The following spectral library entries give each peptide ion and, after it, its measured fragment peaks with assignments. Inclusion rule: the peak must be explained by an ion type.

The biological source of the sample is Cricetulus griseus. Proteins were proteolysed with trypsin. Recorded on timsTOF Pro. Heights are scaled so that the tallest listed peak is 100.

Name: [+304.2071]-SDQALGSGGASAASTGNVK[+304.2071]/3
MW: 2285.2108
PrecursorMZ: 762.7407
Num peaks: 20
451.321 32 y1
507.273 5 b2
635.329 42 b3
664.430 16 y3
678.371 8 a4
706.370 100 b4
721.451 39 y4
791.454 4 a5
819.452 69 b5
822.498 18 y5
876.474 46 b6
909.529 26 y6
945.492 5 b7-H2O
963.535 31 y7-NH3
980.568 9 y7
1002.505 12 b8-H2O
1077.543 14 b9
1148.588 5 b10
1235.603 12 b11
1377.688 5 b13
Confidence in the match: 0.99